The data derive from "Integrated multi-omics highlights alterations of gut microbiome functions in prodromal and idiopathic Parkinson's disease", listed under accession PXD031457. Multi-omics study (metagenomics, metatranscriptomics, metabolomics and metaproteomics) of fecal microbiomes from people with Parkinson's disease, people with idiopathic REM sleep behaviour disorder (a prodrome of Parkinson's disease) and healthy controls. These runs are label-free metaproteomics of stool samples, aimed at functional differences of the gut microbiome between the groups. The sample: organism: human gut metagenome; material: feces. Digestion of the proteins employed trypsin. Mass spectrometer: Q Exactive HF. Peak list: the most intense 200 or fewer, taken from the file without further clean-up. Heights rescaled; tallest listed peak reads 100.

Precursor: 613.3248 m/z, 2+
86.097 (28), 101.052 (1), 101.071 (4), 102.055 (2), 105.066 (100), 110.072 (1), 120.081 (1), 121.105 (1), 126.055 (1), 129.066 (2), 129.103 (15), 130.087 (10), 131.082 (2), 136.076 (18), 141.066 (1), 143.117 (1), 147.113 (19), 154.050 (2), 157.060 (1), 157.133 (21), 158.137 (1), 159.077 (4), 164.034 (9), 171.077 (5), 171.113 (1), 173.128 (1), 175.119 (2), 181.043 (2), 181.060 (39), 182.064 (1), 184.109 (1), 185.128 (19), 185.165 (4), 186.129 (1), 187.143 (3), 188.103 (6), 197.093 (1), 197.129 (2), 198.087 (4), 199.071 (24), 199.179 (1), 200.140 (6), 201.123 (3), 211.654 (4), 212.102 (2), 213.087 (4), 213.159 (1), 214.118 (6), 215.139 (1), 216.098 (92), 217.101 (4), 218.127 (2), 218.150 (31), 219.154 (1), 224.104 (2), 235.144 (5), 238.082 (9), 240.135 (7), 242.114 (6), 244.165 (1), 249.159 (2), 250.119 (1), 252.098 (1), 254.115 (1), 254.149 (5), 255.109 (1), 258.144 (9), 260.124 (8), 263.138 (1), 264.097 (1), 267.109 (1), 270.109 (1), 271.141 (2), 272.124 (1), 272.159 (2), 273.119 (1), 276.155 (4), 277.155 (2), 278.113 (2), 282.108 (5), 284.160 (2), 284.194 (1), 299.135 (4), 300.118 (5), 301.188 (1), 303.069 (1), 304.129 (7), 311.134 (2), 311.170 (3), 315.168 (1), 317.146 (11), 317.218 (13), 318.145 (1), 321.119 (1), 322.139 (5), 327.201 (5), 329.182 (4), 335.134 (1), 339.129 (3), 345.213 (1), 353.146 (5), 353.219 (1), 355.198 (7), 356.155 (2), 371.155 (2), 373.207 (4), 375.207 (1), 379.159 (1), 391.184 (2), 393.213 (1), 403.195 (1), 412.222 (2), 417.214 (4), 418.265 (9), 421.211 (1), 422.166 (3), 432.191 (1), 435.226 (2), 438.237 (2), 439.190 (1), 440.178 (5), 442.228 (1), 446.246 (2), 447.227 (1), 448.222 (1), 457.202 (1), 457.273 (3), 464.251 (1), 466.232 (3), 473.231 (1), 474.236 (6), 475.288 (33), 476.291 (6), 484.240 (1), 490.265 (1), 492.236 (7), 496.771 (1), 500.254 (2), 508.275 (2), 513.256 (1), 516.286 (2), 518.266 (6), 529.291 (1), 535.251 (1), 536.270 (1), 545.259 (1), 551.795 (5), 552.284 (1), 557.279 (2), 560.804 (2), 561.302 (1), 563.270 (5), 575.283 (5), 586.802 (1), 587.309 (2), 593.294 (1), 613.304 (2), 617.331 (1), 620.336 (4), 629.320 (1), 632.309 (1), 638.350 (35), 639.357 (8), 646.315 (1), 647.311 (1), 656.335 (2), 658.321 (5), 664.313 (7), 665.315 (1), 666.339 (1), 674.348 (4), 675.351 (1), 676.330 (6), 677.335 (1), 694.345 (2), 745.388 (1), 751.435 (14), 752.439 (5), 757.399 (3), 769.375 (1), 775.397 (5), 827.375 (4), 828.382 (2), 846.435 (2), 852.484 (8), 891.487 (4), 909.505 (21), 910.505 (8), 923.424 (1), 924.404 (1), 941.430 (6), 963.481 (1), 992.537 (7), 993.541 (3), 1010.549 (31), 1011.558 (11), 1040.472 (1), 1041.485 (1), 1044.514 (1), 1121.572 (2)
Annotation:
86.097: immonium L/I
101.071: immonium Q
129.103: y1-H2O
130.087: y1-NH3
131.082: int(TG-CO)
136.076: immonium Y
141.066: int(TG-H2O)
143.117: int(VA-CO)
147.113: y1
159.077: int(TG)
171.113: int(VA)
187.143: int(TL-CO)
188.103: a2
197.129: int(TL-H2O)
198.087: b2-H2O
199.071: b2-NH3
200.140: y2-H2O
201.123: y2-NH3
215.139: int(TL)
216.098: b2
217.101: b2 M+1
218.150: y2
219.154: y2 M+1
240.135: int(GTV-H2O)
242.114: int(TGT-H2O)
249.159: int(LY-CO)
254.149: int(GTL-H2O)
258.144: int(GTV)
260.124: int(TGT)
272.159: int(GTL)
277.155: int(LY)
299.135: b3-H2O
300.118: b3-NH3
304.129: int(YGT-H2O)
317.146: b3
317.218: y3
322.139: int(YGT)
329.182: int(GTVA)
356.155: b4-H2O
373.207: int(TGTL)
418.265: y4
421.211: int(YGTV)
435.226: int(GTLY)
446.246: y9-H2O²⁺
457.202: b5-H2O
457.273: y5-H2O
475.288: y5
476.291: y5 M+1
496.771: y10-H2O²⁺
560.804: y11-H2O²⁺
620.336: y6-H2O
638.350: y6
639.357: y6 M+1
751.435: y7
752.439: y7 M+1
852.484: y8
891.487: y9-H2O
909.505: y9
910.505: y9 M+1
992.537: y10-H2O
993.541: y10-H2O M+1
1010.549: y10
1011.558: y10 M+1
Matches:
#1 SQTGTLYGTVAK, 99%
Calculated mass: 1224.6350 Da
Probably mixed in: ALVNYTATDEK, 2+, precursor 612.81. Ions: b2 185.128, y2 276.155, y3 391.184, b5 561.302, y5 563.270, y6 664.313, y7 827.375